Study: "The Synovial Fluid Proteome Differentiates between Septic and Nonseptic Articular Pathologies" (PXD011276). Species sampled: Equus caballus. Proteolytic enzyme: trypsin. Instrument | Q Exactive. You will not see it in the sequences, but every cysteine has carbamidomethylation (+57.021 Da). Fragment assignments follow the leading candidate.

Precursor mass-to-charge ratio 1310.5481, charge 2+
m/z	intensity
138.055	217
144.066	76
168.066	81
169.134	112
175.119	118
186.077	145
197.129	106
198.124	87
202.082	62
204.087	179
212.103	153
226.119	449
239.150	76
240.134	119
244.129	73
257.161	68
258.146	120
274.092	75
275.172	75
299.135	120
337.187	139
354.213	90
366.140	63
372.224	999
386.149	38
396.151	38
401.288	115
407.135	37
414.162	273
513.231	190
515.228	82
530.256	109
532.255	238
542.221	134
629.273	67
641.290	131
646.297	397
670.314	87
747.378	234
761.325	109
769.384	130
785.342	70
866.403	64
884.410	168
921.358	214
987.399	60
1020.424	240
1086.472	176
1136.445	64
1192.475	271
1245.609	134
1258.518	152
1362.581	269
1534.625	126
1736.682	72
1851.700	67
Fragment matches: 275.172: y2; 372.224: y3; 532.255: y4; 646.297: y5; 761.325: y6; 921.358: y7; 1020.424: y8; 1192.475: y10; 1362.581: y12; 1534.625: y14; 1736.682: y16; 1851.700: y17; 197.129: b2; 513.231: b5; 641.290: b6; 769.384: b7; 884.410: b8; 1086.472: b10; 1258.518: b12; 257.161: y2-18; 258.146: y2-17; 354.213: y3-18; 515.228: y4-17; 629.273: y5-17; 866.403: b8-18; 169.134: a2; 198.124: PQ-28 internal; 202.082: NS internal; 212.103: PN internal; 226.119: PQ internal; 244.129: KD internal; 299.135: PNS internal; 386.149: CPQ internal; 414.162: PNSD internal; 542.221: PNSDQ internal; 670.314: PNSDQK internal
Candidates:
  VPNSDQKDSDGDGIGDVCDNCPQK [0.99]
Modifications: only the fixed ones
Chemical formula: C102H162N32O45S2
Theoretical neutral mass: 2619.0813 Da
Share of listed intensity explained: 74%
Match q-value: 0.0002
Protein: Cartilage oligomeric matrix protein (COMP, F6U3D3)
Protein positions: 394-417
Precursor neutral mass: 2619.082 Da